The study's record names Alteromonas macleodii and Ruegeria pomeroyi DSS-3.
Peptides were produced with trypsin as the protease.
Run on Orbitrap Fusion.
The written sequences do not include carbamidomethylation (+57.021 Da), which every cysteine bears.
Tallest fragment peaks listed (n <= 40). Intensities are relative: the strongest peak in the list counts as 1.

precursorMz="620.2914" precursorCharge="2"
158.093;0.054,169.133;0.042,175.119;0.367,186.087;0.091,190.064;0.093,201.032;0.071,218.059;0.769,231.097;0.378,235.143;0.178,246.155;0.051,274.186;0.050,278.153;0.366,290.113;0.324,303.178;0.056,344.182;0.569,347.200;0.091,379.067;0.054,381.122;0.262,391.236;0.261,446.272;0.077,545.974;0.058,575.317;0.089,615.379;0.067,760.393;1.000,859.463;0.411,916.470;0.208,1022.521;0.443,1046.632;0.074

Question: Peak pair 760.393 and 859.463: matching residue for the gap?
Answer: That is a gap of 99.070, so it matches valine (V) (residue mass 99.068).

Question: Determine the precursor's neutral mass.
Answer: A neutral mass of 1238.568 Da follows from (m/z − 1.00728) × 2.

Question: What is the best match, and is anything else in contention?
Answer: GCYVGQEVTAR (firm)

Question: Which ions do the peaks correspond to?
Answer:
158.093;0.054 y1-NH3,169.133;0.042 none,175.119;0.367 y1,186.087;0.091 internal GQ,190.064;0.093 a2,201.032;0.071 none,218.059;0.769 b2,231.097;0.378 none,235.143;0.178 none,246.155;0.051 y2,274.186;0.050 none,278.153;0.366 none,290.113;0.324 none,303.178;0.056 none,344.182;0.569 none,347.200;0.091 y3,379.067;0.054 none,381.122;0.262 b3,391.236;0.261 none,446.272;0.077 y4,545.974;0.058 none,575.317;0.089 y5,615.379;0.067 none,760.393;1.000 y7,859.463;0.411 y8,916.470;0.208 none,1022.521;0.443 y9,1046.632;0.074 none

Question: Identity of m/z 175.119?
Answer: For m/z 175.119, the assignment is y1: the last residue (R), charge 1+.